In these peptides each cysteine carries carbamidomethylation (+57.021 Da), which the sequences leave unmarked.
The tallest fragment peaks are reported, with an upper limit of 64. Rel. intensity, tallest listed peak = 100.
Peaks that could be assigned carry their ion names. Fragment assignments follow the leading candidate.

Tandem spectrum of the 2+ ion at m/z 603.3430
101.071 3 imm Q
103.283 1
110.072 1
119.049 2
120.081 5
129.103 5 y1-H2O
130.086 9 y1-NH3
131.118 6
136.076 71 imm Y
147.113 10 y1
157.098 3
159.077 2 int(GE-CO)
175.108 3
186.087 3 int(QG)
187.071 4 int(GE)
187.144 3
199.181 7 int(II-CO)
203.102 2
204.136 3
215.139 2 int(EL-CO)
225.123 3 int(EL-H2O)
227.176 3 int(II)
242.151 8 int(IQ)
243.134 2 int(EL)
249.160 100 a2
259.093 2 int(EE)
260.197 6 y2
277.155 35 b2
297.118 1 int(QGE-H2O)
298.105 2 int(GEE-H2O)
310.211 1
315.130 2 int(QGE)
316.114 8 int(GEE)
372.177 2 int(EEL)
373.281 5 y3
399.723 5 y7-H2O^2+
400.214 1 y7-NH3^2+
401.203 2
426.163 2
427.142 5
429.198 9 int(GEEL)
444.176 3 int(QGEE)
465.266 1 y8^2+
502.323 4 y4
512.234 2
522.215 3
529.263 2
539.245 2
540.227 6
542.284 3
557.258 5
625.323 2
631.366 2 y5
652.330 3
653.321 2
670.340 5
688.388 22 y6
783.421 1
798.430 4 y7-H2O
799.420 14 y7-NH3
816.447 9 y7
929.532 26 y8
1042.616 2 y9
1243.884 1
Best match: YIIQGEELIK (99%)
Modified residues: none; Precursor mass error: +0.9 ppm; Backbone bonds with an ion: 9 of 9; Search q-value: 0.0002; Order not shown by the fragments: none

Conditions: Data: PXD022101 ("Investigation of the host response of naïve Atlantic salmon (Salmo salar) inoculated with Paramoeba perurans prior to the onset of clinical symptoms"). Sample organism: Salmo salar. Recorded for this sample: material: blood serum. Protein cleavage by trypsin. Acquired on Q Exactive with HCD.